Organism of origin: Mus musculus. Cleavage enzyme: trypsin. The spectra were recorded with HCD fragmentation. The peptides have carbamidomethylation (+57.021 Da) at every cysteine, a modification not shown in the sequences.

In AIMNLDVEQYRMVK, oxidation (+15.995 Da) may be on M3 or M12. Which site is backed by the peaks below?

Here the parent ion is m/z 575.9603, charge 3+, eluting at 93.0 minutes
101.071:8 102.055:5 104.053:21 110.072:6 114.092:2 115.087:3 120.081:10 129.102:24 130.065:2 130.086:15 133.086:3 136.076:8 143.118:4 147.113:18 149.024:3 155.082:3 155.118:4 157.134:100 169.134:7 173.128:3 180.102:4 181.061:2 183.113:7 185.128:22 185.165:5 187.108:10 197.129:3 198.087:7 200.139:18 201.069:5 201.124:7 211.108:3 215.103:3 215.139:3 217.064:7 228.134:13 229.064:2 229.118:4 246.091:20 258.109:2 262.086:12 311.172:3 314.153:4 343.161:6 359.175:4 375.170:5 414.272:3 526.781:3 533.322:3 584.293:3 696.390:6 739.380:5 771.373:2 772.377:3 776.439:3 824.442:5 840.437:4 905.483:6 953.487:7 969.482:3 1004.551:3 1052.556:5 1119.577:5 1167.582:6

What is seen for y5 at 696.390, y7 at 953.487 and y9 at 1167.582 fits M3 and does not fit M12. The site is M3, that is, AIM[Oxidation]NLDVEQYRMVK.

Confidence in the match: 99%
Identified fragments: a2 = 157.134, y1-H2O = 129.102, b2 = 185.128, immonium M = 104.053, y1 = 147.113, int(NL-CO) = 200.139, y1-NH3 = 130.086, int(NL) = 228.134, int(M[Oxidation]N) = 262.086, int(DV-CO) = 187.108, immonium Q = 101.071, immonium Y = 136.076, y7 = 953.487, int(LD-CO) = 201.124, int(NLD) = 343.161, y9 = 1167.582, y5 = 696.390, int(IM[Oxidation]N) = 375.170, y12-CH4SO^2 = 739.380, y8 = 1052.556, immonium E = 102.055, y6 = 824.442, int(LD) = 229.118, b3-H2O = 314.153, y4 = 533.322, y9^2 = 584.293, int(DV) = 215.103, y8^2 = 526.781, int(EQ) = 258.109, y12^2 = 771.373